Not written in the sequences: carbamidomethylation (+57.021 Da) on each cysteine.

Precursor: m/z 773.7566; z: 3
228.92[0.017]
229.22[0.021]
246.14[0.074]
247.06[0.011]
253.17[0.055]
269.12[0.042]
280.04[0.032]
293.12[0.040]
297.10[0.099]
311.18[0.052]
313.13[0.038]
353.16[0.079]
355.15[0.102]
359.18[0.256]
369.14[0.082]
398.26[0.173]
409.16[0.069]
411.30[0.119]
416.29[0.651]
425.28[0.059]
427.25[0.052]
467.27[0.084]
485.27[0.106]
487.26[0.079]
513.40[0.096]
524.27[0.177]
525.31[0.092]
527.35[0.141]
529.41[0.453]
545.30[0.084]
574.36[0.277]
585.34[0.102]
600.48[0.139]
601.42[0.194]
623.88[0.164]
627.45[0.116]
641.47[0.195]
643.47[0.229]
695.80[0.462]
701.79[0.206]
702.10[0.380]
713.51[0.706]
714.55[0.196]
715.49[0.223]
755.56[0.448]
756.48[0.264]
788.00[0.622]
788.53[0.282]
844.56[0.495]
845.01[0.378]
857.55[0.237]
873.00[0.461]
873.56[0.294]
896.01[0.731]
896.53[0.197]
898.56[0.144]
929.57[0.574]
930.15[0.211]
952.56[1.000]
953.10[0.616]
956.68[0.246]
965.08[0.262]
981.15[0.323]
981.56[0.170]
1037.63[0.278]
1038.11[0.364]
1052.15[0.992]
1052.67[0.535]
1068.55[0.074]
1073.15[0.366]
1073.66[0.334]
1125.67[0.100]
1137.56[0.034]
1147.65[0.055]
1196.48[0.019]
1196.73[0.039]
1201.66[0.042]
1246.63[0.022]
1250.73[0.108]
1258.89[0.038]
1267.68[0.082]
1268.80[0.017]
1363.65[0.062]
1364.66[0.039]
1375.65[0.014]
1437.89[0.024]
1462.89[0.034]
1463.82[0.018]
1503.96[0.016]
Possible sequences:
1. SEPPLPSAAELSAIVEQALGLAR (prob. 99%)
PTMs: none | Precursor mass error: -0.1 ppm | Share of listed intensity explained: 36% | Source protein: Metalloprotease PmbA (pmbA, A0A1E7YQQ0) | Protein's organism: Acidithiobacillus caldus | Residues whose order the peaks leave open: S1-E2, S7-A13, E16-Q17
Ion assignments: 229.22: y2-NH3, 246.14: y2, 311.18: b6^2, 359.18: y3, 398.26: y4-H2O, 411.30: b4, 416.29: y4, 524.27: b5, 529.41: y5, 600.48: y6, 857.55: y8, 896.01: b18^2, 898.56: y18^2, 952.56: b19^2, 956.68: y9, 981.15: b20^2, 1037.63: b21^2, 1052.15: y21^2, 1073.15: b22^2, 1250.73: b13, 1363.65: b14, 1364.66: b14 M+1, 1462.89: b15, 1463.82: b15 M+1

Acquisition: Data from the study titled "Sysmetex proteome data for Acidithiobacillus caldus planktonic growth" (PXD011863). The biological material was derived from Acidithiobacillus caldus. Experimental condition: material: planktonic cells. Protein digestion was performed with trypsin. The peptides were measured on LTQ Orbitrap Elite. Fragment masses are of low resolution, good to about 0.5 m/z.